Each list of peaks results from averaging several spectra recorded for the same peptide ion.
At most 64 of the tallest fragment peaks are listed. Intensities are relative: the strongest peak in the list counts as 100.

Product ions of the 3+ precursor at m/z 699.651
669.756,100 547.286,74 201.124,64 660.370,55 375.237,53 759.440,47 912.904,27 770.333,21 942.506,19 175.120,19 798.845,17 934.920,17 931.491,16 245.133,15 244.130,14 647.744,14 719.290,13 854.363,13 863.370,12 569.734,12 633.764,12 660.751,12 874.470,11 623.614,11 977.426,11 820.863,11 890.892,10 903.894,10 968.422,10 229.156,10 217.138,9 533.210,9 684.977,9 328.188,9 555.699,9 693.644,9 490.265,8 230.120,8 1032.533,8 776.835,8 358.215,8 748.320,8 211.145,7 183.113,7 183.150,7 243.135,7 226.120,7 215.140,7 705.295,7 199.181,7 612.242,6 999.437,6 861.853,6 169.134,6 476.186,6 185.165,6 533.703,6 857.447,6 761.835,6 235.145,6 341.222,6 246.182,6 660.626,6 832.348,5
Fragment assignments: 175.120 (y1), 375.237 (y3), 490.265 (y4), 547.286 (y5), 660.370 (y6), 759.440 (y7), 874.470 (y8), 931.491 (y9), 1032.533 (y10), 770.333 (y14 2+), 820.863 (y15 2+), 934.920 (y17 2+), 623.614 (y17 3+), 999.437 (y18 2+), 328.188 (b3), 358.215 (y3-NH3), 857.447 (y8-NH3), 761.835 (y14-NH3 2+), 201.124 (a2), 693.644 (precursor-H2O 3+)
Candidates:
1. VEVETPEENTGDVIGDLSR with a potassium ion in place of a proton (+37.956 Da) (unlocalised) (prob. 0.99)
Protein: Elongation factor G (fusA, P0A6M8) | Residues: 619-637 | Organism: Escherichia coli

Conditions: Organism(s): Escherichia coli. Fragmented by HCD.